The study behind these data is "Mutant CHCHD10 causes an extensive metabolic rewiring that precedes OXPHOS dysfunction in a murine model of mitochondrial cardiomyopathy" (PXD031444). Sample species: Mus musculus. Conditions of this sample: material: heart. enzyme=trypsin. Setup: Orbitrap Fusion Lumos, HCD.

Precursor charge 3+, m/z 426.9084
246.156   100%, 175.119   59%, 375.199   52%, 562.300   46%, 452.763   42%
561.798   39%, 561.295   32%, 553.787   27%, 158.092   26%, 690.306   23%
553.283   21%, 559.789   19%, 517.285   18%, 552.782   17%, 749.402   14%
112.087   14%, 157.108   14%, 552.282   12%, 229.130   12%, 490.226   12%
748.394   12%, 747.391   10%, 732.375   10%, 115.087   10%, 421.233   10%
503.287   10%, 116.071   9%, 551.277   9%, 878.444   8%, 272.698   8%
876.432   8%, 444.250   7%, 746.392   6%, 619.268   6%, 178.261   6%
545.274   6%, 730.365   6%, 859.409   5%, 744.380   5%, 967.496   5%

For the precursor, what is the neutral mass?
1277.703 Da [(m/z − 1.00728) × 3].

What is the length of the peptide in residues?
It has 8 residues.

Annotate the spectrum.
  246.156 y2
  175.119 y1
  375.199 y3
  452.763 b5 2+
  158.092 y1-NH3
  690.306 y6
  517.285 b6 2+
  112.087 imm. R-NH3
  157.108 y1-H2O
  229.130 y2-NH3
  490.226 y4
  421.233 prec-NH3 3+
  444.250 b5-NH3 2+
  619.268 y5

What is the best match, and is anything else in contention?
  RK[+304.2071]AEDEAR	99%